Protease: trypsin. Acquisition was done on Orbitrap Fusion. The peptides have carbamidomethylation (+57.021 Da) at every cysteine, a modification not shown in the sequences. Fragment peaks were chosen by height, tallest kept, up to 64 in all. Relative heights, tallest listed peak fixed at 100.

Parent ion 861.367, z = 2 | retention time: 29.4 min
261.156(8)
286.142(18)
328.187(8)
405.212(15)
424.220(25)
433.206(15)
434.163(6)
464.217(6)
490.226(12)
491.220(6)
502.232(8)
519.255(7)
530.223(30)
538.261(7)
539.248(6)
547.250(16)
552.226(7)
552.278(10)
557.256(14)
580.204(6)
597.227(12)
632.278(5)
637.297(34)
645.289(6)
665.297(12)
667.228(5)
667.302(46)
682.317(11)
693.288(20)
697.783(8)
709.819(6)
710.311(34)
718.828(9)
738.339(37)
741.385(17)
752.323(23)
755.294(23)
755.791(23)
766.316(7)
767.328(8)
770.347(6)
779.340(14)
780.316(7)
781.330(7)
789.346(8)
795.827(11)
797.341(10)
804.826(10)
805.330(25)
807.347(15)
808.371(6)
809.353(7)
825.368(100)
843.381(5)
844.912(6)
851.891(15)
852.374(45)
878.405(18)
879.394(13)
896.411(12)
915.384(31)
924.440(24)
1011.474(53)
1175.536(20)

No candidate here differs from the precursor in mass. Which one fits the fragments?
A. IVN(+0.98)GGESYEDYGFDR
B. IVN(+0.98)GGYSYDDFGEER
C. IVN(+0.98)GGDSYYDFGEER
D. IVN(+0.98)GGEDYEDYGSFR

C - IVN(+0.98)GGDSYYDFGEER. Matched ions (b and y): 4 for A, 8 for B, 11 for C and 4 for D.

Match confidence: 98%
Peaks accounted for:
328.187 b(3)
424.220 b(5)-H2O
433.206 y(3)
490.226 y(4)
539.248 b(6)-H2O
557.256 b(6)
637.297 y(5)
697.783 y(12) 2+
752.323 y(6)
755.294 y(13) 2+
755.791 y(13) 2+ 13C
789.346 b(8)-H2O
795.827 y(14)-H2O 2+
804.826 y(14) 2+
807.347 b(8)
852.374 p-H2O 2+
915.384 y(7)